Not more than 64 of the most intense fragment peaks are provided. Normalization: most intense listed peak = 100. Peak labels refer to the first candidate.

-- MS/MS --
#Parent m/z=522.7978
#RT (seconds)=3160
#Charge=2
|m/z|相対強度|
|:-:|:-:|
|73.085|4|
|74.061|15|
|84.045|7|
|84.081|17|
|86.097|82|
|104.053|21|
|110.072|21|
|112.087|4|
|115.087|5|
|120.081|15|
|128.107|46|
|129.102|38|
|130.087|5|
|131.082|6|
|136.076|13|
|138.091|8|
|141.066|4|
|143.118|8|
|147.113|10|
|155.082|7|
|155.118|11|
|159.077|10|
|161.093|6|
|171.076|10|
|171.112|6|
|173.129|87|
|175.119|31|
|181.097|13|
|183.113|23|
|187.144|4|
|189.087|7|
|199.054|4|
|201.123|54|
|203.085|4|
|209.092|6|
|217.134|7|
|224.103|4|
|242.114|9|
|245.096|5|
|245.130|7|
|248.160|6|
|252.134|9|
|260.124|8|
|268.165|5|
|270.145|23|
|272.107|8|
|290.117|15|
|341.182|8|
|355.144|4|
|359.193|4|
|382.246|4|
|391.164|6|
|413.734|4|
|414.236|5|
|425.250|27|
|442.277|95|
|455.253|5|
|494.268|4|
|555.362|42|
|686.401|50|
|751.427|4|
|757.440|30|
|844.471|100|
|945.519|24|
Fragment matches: 175.119: y1 | 442.277: y4 | 555.362: y5 | 686.401: y6 | 757.440: y7 | 844.471: y8 | 945.519: y9 | 201.123: b2 | 359.193: b4 | 425.250: y4-NH3 | 413.734: y8-H2O^2 | 183.113: b2-H2O | 270.145: b3-H2O | 341.182: b4-H2O | 173.129: a2 | 131.082: int. SA-CO | 141.066: int. SA-H2O | 143.118: int. GL-CO | 155.082: int. PG | 159.077: int. SA | 161.093: int. TS-CO | 171.076: int. TS-H2O | 171.112: int. GL | 189.087: int. TS | 203.085: int. AM | 242.114: int. TSA-H2O | 245.130: int. ML | 260.124: int. TSA | 268.165: int. LPG | 272.107: int. SAM-H2O | 290.117: int. SAM | 391.164: int. TSAM | 74.061: immonium T | 86.097: immonium L/I | 104.053: immonium M | 112.087: immonium R-NH3
Possible identities:
1. VTSAMLPGLR, 0.99
Modifications: none
Chemical formula: C45H81N13O13S
Intensity explained: 75%
Bond coverage: 7 of 9
Neutral mass: 1043.581 Da

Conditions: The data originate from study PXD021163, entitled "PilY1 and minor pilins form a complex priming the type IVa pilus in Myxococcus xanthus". Biological source: Myxococcus xanthus DK 1622. Conditions of this sample: strain: DK1622 derivative. Proteolytic enzyme: trypsin. The instrument used was Q Exactive.